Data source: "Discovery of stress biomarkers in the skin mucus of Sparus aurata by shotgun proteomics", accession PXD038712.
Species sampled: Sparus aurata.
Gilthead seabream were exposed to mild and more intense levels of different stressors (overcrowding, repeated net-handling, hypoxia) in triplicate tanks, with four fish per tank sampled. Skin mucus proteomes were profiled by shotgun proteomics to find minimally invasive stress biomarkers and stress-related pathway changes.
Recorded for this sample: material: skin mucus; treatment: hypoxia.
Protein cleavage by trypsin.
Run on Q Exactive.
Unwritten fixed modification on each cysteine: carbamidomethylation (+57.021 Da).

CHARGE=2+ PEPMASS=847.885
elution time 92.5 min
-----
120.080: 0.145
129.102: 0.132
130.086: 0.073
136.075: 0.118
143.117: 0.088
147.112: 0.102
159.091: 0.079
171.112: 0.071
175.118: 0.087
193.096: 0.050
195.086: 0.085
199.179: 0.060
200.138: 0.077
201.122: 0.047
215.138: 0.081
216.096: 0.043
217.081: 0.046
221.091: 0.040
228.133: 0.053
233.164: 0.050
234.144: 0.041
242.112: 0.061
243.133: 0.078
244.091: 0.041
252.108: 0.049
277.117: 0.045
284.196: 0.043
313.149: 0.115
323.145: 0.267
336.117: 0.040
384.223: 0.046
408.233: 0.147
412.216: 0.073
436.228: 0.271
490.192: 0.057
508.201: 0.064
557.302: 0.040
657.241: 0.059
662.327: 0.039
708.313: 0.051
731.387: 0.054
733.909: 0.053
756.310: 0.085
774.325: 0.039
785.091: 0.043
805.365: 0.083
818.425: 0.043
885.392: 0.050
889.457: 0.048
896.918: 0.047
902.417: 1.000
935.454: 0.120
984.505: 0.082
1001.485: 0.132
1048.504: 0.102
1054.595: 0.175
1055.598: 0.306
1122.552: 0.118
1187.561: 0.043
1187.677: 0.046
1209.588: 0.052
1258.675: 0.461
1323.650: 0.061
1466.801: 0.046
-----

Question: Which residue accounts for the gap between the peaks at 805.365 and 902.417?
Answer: Difference 97.052, in line with proline (P) (residue mass 97.053).

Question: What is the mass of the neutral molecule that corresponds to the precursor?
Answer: It is 1693.755 Da, since (m/z − 1.00728) × 2 gives that value.

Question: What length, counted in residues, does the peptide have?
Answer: It has 15 residues.

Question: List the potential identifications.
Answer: GYDTAWVPPNCGMVK
Confidence: high

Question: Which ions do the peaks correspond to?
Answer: y(1)-H2O+ (129.102); y(1)-NH3+ (130.086); imm Y (136.075); y(1)+ (147.112); imm W (159.091); a(2)+ (193.096); b(2)+ (221.091); b(3)+ (336.117); b(5)-H2O+ (490.192); b(5)+ (508.201); int(PPNCGM) (657.241); y(6)+ (708.313); y(7)+ (805.365); y(8)-NH3+ (885.392); y(8)+ (902.417); y(9)+ (1001.485); y(10)+ (1187.561)
Probable co-eluting peptide: GLLESQGLSEHFNGKPAEEPENHASPLSEASK, charge 4, m/z 848.16; its peaks: b(2)+ (171.112); y(2)+ (234.144); b(3)+ (284.196); y(7)+ (731.387); y(8)+ (818.425); y(9)+ (889.457)